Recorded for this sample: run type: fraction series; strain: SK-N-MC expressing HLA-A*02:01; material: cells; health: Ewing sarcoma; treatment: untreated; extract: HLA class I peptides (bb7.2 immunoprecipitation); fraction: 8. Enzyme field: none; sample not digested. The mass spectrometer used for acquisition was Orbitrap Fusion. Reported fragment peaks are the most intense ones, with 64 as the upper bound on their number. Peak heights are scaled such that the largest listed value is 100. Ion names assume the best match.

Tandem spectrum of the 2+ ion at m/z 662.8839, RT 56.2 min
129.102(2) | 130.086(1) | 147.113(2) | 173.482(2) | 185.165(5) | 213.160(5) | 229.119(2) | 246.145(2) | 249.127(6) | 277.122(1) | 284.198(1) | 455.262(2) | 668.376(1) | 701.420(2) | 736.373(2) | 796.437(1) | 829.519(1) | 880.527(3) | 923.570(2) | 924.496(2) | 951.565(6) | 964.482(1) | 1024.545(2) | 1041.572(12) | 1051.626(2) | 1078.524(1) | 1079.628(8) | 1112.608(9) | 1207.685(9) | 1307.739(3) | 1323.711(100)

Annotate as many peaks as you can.
a2+: 185.17
b2+: 213.16
y2-NH3+: 229.12
y2+: 246.15
b3+: 284.20
int(PTRELA): 668.38
b8+: 880.53
a9+: 923.57
b9+: 951.57
y9-NH3+: 1024.55
y9+: 1041.57
a10+: 1051.63
b10+: 1079.63
y10+: 1112.61
b11+: 1207.69

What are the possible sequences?
VLAPTRELAQQV, almost certain, 99%